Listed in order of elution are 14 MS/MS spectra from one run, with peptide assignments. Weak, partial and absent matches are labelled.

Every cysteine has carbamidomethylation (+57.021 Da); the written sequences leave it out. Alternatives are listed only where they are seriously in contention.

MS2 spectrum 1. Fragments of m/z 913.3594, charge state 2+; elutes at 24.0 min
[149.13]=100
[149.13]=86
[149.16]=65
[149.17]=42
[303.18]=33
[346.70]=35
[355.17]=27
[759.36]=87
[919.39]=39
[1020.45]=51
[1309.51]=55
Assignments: 303.18 = y(2); 759.36 = y(6); 919.39 = y(7); 1020.45 = y(8); 1309.51 = y(10)
Likeliest peptide: EQQMCETCPETEQR
Match confidence: 90%
Other contenders: none
Modifications: only the fixed ones | Bonds covered: 5 of 13

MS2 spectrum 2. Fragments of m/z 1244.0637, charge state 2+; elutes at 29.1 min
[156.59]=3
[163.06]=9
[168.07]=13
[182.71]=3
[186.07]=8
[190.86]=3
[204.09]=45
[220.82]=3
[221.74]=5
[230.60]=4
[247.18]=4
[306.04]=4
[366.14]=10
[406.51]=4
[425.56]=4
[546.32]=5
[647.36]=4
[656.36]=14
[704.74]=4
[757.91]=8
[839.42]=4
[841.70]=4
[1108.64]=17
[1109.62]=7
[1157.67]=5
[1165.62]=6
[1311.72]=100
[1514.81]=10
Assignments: none made
Likeliest peptide: unidentified

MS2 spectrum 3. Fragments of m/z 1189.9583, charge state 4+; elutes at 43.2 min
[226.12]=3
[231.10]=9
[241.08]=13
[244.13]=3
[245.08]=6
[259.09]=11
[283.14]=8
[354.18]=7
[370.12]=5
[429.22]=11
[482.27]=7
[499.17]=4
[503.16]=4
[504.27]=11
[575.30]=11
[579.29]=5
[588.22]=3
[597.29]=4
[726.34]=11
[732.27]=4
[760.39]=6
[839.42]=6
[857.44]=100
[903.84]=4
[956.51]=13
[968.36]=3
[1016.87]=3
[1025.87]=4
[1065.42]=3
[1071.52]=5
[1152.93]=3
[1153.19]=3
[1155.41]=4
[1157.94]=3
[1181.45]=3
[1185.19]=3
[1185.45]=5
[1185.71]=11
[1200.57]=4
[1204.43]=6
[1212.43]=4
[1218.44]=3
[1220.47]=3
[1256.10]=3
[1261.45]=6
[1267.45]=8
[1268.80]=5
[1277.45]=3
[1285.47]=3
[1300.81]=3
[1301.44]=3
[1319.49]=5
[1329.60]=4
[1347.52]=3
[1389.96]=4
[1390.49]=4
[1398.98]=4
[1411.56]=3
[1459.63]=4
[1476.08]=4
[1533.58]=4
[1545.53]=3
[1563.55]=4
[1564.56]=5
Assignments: none made
Likeliest peptide: no confident match

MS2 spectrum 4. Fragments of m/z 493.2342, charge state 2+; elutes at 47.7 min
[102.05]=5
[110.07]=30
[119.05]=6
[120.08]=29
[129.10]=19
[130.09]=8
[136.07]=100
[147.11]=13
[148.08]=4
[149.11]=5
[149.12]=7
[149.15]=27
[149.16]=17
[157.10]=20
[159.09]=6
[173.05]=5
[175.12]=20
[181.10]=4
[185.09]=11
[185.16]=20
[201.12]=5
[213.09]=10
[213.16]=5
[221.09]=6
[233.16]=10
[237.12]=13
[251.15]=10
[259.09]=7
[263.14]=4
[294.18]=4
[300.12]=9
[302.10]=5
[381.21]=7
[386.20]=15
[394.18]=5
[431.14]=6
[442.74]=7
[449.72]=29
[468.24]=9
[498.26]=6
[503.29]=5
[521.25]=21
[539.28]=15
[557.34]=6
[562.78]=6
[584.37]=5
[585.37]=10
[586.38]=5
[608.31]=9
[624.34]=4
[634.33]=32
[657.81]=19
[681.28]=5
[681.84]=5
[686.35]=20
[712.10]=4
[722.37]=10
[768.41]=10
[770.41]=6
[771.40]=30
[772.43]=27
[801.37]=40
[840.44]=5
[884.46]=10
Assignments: 147.11 = y(1); 294.18 = y(2); 381.21 = y(3); 468.24 = y(4); 539.28 = y(5); 686.35 = y(6); 801.37 = y(7); 449.72 = y(8)++; 185.09 = b(2); 300.12 = b(3); 129.10 = y(1)-H2O; 130.09 = y(1)-NH3; 157.10 = a(2); 120.08 = immonium F
Likeliest peptide: SPDFASSFK
Match confidence: 99%
Other contenders: none
Modifications: none | Bonds covered: 8 of 8

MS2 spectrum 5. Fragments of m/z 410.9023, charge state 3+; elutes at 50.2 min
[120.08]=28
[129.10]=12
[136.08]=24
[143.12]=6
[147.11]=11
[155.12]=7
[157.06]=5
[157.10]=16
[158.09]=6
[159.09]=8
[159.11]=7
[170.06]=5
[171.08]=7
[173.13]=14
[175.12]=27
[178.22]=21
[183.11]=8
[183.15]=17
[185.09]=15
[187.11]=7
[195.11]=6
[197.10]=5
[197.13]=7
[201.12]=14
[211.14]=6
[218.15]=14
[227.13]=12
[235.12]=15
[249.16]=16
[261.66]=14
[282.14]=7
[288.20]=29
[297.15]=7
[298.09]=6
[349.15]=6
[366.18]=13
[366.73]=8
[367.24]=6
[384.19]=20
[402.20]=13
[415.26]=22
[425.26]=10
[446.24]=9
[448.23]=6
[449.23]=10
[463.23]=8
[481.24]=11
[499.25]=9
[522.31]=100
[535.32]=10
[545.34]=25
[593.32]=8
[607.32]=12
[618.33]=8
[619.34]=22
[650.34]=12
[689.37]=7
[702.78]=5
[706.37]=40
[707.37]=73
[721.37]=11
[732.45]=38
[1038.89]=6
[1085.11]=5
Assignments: 175.12 = y(1); 288.20 = y(2); 425.26 = y(3); 522.31 = y(4); 261.66 = y(4)++; 732.45 = y(6); 366.73 = y(6)++; 415.26 = y(7)++; 402.20 = b(4); 499.25 = b(5); 158.09 = y(1)-NH3; 297.15 = b(3)-H2O; 384.19 = b(4)-H2O; 481.24 = b(5)-H2O; 282.14 = internal SPP
Likeliest peptide: QSVSPPIPHLR
Match confidence: 99%
Other contenders: none
Modifications: none | Bonds covered: 6 of 10

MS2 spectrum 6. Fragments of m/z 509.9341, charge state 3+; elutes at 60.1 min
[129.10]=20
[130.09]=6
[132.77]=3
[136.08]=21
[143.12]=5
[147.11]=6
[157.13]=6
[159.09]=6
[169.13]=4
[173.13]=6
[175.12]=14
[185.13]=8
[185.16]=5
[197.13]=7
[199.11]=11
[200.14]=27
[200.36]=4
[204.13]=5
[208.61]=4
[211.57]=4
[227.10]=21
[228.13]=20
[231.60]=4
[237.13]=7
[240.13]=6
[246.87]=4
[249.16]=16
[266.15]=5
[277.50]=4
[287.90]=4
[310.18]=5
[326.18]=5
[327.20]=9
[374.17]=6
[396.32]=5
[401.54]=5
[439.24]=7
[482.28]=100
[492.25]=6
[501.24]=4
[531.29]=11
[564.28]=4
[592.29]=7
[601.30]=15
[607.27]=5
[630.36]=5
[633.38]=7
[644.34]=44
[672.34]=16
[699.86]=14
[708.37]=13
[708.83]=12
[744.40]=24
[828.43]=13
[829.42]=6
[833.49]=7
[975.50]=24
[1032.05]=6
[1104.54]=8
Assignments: 175.12 = y(1); 672.34 = y(6); 828.43 = y(8); 975.50 = y(9); 1104.54 = y(10); 601.30 = y(11)++; 228.13 = b(2); 327.20 = b(3); 592.29 = y(11)-H2O++; 310.18 = b(3)-NH3; 200.14 = a(2); 374.17 = internal PEF
Likeliest peptide: NLVPEFGVSSSHVR
Match confidence: 99%
Other contenders: none
Modifications: none | Bonds covered: 7 of 13

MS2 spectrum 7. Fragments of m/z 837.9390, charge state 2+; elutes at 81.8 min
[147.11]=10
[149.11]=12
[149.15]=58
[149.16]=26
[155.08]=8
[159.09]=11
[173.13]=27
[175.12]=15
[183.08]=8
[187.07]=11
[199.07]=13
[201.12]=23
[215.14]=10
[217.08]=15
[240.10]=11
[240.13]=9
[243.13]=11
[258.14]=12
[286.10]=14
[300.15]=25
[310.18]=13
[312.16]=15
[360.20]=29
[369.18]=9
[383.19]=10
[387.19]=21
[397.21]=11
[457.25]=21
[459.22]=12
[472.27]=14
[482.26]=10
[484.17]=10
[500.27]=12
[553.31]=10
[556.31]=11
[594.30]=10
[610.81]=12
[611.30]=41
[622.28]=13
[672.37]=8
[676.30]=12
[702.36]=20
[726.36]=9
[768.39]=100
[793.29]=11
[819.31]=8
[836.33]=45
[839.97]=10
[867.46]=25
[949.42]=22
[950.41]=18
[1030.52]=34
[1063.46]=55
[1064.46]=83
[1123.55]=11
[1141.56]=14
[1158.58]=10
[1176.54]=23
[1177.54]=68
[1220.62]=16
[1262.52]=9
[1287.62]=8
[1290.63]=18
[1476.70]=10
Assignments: none made
Likeliest peptide: unassigned
Seems to contain ions of: SLGELINICSNDGQR (2+), giving 175.12 = y(1); 201.12 = b(2); 258.14 = b(3); 360.20 = y(3); 387.19 = b(4); 500.27 = b(5); 676.30 = y(6); 836.33 = y(7); 949.42 = y(8); 1063.46 = y(9); 1176.54 = y(10)

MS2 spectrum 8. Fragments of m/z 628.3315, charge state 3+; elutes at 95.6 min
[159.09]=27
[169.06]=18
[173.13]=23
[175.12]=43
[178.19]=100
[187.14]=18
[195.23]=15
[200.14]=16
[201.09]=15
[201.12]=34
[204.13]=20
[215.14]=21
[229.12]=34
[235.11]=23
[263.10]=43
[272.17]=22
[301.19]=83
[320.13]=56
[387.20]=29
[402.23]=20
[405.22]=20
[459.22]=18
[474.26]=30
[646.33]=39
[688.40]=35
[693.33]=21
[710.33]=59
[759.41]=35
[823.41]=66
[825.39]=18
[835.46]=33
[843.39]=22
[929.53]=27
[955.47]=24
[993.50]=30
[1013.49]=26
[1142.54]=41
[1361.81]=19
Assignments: 175.12 = y(1); 474.26 = y(4); 688.40 = y(6); 835.46 = y(7); 229.12 = b(2); 693.33 = b(6)-H2O; 459.22 = b(8)-H2O++; 201.12 = a(2)
Likeliest peptide: VEIMHTHSLFTLLGER
Match confidence: 90%
Other contenders: none
Modifications: none | Bonds covered: 5 of 15

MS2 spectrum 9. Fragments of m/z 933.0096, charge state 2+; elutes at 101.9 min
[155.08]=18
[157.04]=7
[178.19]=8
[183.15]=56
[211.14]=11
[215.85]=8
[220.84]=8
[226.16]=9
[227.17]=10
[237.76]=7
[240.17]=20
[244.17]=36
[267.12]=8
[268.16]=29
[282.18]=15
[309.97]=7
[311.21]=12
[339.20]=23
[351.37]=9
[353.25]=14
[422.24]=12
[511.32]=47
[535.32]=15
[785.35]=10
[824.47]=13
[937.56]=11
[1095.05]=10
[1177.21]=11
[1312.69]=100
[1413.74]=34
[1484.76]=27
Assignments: 244.17 = y(2); 511.32 = y(5); 824.47 = y(8); 937.56 = y(9); 1312.69 = y(12); 1413.74 = y(13); 1484.76 = y(14); 268.16 = b(3); 226.16 = y(2)-H2O; 535.32 = b(6)-H2O; 240.17 = a(3); 155.08 = internal GP; 183.15 = internal PI-CO; 211.14 = internal PI; 282.18 = internal PIA; 339.20 = internal GPIA
Likeliest peptide: IGPIATPDYIQNAPGLPK
Match confidence: 90%
Other contenders: none
Modifications: none | Bonds covered: 8 of 17

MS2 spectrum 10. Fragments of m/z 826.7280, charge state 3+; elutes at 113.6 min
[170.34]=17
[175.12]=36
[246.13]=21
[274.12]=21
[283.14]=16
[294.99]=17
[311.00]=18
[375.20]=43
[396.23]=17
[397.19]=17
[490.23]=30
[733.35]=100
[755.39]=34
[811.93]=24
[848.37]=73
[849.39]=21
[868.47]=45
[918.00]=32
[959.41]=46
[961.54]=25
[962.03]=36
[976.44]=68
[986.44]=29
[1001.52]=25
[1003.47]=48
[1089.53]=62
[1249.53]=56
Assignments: 175.12 = y(1); 375.20 = y(3); 490.23 = y(4); 733.35 = y(7); 848.37 = y(8); 976.44 = y(9); 1089.53 = y(10); 1249.53 = y(11); 1003.47 = b(9); 959.41 = y(9)-NH3; 986.44 = b(9)-NH3; 246.13 = internal LC-CO; 274.12 = internal LC; 283.14 = internal PNA
Likeliest peptide: AYMQNPNAIILCIQDGSVDAER
Match confidence: 90%
Other contenders: none
Modifications: only the fixed ones | Bonds covered: 9 of 21

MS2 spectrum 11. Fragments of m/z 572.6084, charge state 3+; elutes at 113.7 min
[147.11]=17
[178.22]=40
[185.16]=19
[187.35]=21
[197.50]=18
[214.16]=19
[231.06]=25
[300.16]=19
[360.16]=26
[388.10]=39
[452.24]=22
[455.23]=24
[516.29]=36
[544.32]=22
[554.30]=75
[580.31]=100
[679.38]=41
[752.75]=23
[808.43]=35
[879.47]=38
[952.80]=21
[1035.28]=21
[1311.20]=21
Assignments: 147.11 = y(1); 452.24 = y(4); 580.31 = y(6); 679.38 = y(7); 808.43 = y(8); 879.47 = y(9); 300.16 = internal AEV; 360.16 = internal DMI
Likeliest peptide: STTTSDMIAEVGAAFSK
Match confidence: 90%
Other contenders: none
Modifications: none | Bonds covered: 6 of 16

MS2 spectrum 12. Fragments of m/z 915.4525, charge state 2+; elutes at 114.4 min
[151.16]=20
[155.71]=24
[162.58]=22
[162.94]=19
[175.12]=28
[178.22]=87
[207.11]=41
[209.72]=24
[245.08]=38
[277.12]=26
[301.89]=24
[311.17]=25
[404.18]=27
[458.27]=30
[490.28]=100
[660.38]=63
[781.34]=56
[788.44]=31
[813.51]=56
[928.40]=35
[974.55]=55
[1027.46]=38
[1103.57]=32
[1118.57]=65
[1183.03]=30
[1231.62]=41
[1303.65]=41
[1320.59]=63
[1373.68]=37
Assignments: none made
Likeliest peptide: unknown

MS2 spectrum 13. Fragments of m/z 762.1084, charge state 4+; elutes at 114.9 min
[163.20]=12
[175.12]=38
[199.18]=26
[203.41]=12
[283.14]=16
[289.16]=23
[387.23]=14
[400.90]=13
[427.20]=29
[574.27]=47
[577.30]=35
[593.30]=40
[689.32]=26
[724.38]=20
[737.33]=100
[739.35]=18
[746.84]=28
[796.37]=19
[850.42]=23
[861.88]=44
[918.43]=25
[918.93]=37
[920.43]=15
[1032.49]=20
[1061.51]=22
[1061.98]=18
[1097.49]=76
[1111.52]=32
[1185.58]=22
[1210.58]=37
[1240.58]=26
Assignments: 175.12 = y(1); 427.20 = y(3); 574.27 = y(4); 737.33 = y(5); 850.42 = y(6); 1111.52 = y(8); 1240.58 = y(9); 689.32 = y(10)++; 746.84 = y(11)++; 796.37 = y(12)++; 861.88 = y(13)++; 918.43 = y(14)++; 1032.49 = y(16)++; 577.30 = b(5); 724.38 = b(6); 1097.49 = b(10); 1210.58 = b(11); 283.14 = b(3)-H2O; 918.93 = y(14)++ isotope
Likeliest peptide: KGDLYFNSGDLLMVDHENFIYFHDR
Match confidence: 99%
Other contenders: none
Modifications: none | Bonds covered: 16 of 24

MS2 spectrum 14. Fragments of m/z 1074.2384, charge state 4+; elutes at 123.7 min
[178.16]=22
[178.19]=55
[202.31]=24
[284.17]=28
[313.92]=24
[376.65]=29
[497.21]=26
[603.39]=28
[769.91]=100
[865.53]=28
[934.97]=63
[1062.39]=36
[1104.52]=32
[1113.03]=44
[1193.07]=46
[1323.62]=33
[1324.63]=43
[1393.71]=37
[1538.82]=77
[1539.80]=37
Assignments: none made
Likeliest peptide: unknown

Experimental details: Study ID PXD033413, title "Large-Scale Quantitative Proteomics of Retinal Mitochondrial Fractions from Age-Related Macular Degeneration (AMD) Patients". The sample comes from Homo sapiens. Experimental condition: material: retinal pigment epithelium, organelle-enriched fraction; clinical group: early AMD (Minnesota Grading System stage 2). Protein cleavage by trypsin. Data acquired on Orbitrap Fusion Lumos.